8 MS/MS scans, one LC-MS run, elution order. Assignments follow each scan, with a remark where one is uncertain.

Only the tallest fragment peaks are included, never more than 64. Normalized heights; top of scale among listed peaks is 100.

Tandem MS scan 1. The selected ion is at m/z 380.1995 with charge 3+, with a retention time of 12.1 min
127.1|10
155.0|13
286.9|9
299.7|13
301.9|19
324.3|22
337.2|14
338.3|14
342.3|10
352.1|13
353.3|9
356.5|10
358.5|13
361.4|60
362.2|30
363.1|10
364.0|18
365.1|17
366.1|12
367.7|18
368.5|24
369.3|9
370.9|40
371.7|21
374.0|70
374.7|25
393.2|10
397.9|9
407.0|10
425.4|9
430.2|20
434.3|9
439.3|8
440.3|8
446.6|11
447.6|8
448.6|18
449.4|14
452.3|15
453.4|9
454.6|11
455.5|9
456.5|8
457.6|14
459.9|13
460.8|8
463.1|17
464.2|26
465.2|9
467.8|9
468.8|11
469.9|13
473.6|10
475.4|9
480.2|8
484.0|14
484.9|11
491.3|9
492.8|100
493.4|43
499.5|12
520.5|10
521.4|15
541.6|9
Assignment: GPAQHAISTEK (confident, 98%)
Mods: none | Residues the ladder does not order: A3-Q4, A6-I7, S8-K11
Fragment ions: a(2) 127.1; b(2) 155.0; b(7)²⁺ 338.3; y(10)³⁺ 361.4; y(7)²⁺ 393.2; y(4) 464.2; y(4) isotope 465.2; b(5) 491.3; y(9)²⁺ 492.8; y(10)²⁺ 541.6

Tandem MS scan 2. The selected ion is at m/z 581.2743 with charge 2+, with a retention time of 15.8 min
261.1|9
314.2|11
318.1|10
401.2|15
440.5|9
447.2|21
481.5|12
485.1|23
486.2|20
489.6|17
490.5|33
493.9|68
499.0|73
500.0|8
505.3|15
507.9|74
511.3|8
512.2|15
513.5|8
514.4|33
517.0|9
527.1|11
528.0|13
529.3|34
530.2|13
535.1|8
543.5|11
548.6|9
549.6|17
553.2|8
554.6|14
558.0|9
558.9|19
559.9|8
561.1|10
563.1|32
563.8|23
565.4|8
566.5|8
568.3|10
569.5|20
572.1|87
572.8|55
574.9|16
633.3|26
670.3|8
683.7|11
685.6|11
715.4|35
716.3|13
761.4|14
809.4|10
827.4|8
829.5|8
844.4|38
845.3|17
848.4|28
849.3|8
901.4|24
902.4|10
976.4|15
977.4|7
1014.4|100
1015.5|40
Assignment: GKGASQGEEGLE (confident, 99%)
Mods: none | Residues the ladder does not order: G1-K2, G3-A4, G7-E8
Fragment ions: y(2) 261.1; b(4) 314.2; y(3) 318.1; b(5) 401.2; y(4) 447.2; b(11)²⁺ 507.9; b(6)-H2O 511.3; b(6)-NH3 512.2; b(6) 529.3; b(6) isotope 530.2; b(7)-H2O 568.3; p-H2O²⁺ 572.1; y(6) 633.3; b(8) 715.4; b(8) isotope 716.3; y(7) 761.4; b(9)-NH3 827.4; b(9) 844.4; b(9) isotope 845.3; y(8) 848.4; y(8) isotope 849.3; b(10) 901.4; y(10) 976.4; y(10) isotope 977.4; b(11) 1014.4; b(11) isotope 1015.5

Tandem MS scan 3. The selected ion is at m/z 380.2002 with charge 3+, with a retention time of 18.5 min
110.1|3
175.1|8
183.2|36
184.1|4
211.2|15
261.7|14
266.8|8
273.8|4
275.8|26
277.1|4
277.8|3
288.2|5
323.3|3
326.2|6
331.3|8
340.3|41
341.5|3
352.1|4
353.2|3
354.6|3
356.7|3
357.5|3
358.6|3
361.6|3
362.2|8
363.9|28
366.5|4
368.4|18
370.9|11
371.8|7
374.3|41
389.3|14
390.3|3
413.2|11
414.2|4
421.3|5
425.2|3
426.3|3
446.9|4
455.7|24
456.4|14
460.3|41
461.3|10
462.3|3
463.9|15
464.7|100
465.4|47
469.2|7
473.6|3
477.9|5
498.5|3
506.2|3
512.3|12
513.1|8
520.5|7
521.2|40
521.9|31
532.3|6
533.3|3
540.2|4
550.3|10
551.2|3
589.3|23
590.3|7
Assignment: PISDHEATLR (tentative, 50%); or PLSDHEATLR (tentative, 50%)
Fragment ions for the leading candidate: imm H 110.1; y(1) 175.1; a(2) 183.2; b(2) 211.2; b(5)-H2O²⁺ 266.8; b(5)²⁺ 275.8; y(2) 288.2; b(6)-H2O²⁺ 331.3; b(6)²⁺ 340.3; y(6)²⁺ 363.9; p-H2O³⁺ 374.3; y(3) 389.3; y(3) isotope 390.3; b(4) 413.2; b(4) isotope 414.2; y(8)-H2O²⁺ 455.7; y(4) 460.3; y(4) isotope 461.3; y(8)²⁺ 464.7; y(9)-H2O²⁺ 512.3; y(9)²⁺ 521.2; b(5)-H2O 532.3; b(5)-H2O isotope 533.3; b(5) 550.3; b(5) isotope 551.2; y(5) 589.3; y(5) isotope 590.3

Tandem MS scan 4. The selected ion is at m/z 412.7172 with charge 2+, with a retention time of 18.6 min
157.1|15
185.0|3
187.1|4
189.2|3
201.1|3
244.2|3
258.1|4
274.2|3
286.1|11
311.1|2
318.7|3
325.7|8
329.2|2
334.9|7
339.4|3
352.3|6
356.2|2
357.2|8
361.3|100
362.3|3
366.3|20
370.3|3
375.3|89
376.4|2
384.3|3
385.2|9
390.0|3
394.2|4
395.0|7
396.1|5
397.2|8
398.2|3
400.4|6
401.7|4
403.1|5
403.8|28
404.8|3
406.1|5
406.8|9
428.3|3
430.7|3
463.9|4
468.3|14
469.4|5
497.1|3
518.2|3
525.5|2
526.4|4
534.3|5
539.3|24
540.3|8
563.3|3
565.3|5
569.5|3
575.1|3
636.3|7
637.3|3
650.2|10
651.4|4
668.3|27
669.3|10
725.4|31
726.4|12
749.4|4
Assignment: VGEAAHALG (confident, 99%)
Mods: none | Residues the ladder does not order: none
Fragment ions: b(2) 157.1; y(2) 189.2; a(3) 258.1; b(3) 286.1; a(4) 329.2; b(4) 357.2; b(8)²⁺ 375.3; y(4) 397.2; p-H2O²⁺ 403.8; b(5) 428.3; y(5) 468.3; y(5) isotope 469.4; y(6) 539.3; y(6) isotope 540.3; b(6) 565.3; b(7) 636.3; b(7) isotope 637.3; y(7) 668.3; y(7) isotope 669.3; y(8) 725.4; y(8) isotope 726.4; b(8) 749.4

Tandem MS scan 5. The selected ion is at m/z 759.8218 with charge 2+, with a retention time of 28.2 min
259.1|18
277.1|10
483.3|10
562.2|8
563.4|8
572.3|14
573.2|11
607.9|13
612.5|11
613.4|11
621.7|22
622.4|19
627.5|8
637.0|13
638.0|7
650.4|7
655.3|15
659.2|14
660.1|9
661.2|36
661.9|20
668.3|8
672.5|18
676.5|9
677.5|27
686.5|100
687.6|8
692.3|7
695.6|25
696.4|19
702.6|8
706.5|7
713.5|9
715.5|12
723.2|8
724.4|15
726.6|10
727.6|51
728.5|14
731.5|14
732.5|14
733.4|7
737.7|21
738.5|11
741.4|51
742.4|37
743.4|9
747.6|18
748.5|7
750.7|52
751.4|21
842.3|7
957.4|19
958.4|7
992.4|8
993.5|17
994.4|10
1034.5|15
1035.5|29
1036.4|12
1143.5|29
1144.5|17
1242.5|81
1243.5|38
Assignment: AGPSEDREDWVEE (confident, 99%)
Mods: none | Residues the ladder does not order: G2-E8
Fragment ions: y(2)-H2O 259.1; y(2) 277.1; y(4) 562.2; y(5)-H2O 659.2; y(5) or b(12)-H2O²⁺ 677.5; b(12)²⁺ 686.5; y(12)²⁺ 724.4; p-H2O²⁺ 750.7; b(8) 842.3; b(9) 957.4; b(9) isotope 958.4; b(10) 1143.5; b(10) isotope 1144.5; b(11) 1242.5; b(11) isotope 1243.5

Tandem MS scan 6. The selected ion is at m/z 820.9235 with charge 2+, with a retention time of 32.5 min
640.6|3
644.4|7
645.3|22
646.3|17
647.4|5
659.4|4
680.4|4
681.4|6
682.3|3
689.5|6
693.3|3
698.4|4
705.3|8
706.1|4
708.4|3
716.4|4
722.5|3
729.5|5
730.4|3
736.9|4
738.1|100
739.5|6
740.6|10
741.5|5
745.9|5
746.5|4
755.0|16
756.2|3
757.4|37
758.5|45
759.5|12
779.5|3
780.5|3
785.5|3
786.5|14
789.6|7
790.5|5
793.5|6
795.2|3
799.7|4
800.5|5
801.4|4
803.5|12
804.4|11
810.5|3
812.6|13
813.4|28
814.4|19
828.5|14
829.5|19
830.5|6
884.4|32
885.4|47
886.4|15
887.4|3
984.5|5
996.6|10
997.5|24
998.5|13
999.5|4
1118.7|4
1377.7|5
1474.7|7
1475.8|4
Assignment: VKESSIIAPAPAEDVD (fairly confident, 90%)
Mods: none | Residues the ladder does not order: V1-I6, P11-D16
Fragment ions: b(6) 644.4; y(6) 645.3; y(7) 716.4; a(7) 729.5; b(7)-H2O 739.5; b(7) 757.4; a(8) 800.5; b(8)-H2O 810.5; y(8) 813.4; y(8) isotope 814.4; b(8) 828.5; y(9) 884.4; b(10) 996.6; y(10) 997.5; y(10) isotope 998.5

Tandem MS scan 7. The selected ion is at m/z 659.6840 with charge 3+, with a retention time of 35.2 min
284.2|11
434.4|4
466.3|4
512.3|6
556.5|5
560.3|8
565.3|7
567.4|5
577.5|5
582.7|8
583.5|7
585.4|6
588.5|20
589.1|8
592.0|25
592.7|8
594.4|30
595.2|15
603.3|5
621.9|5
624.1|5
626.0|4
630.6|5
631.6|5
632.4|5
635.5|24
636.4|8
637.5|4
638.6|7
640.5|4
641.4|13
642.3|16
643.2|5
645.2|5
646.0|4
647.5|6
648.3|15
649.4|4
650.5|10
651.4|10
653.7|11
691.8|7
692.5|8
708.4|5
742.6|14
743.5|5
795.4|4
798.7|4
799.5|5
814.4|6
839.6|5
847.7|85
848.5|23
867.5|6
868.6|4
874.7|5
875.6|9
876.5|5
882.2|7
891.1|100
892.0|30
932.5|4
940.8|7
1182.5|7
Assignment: PVSPLTLSPGPEAHQGFSR (fairly confident, 90%)
Mods: none | Residues the ladder does not order: P1-V2, P4-L5, P9-E12, A13-H14, Q15-R19
Fragment ions: b(3) 284.2; b(12)²⁺ 588.5; y(11)²⁺ 592.0; y(5) 594.4; y(12)²⁺ 635.5; p-H2O³⁺ 653.7; y(13)²⁺ 691.8; b(14)²⁺ 692.5; b(7) 708.4; y(14)²⁺ 742.6; b(8) 795.4; y(16)²⁺ 847.7; y(17)²⁺ 891.1; y(11) 1182.5

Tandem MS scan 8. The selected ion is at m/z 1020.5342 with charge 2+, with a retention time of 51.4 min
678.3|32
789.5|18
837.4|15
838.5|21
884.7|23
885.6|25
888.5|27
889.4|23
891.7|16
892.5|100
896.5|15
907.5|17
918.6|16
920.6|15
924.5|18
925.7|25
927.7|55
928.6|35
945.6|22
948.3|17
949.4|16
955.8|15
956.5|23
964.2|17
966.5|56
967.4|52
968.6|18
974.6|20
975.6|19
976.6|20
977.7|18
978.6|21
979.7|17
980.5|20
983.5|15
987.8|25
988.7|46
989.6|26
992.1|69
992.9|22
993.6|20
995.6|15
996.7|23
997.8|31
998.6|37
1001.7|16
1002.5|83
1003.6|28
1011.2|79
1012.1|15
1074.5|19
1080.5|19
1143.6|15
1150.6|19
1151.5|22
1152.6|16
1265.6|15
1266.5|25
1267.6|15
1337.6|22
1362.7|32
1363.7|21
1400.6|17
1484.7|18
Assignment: no peptide assigned

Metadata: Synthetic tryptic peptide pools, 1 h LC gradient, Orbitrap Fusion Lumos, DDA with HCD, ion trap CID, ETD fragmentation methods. Recorded for this sample: run type: standard; material: synthetic tryptic peptide pool. Peptides were fragmented with CID. Fragments were measured at unit resolution, so match them within 0.5 m/z. Source: synthetic peptides.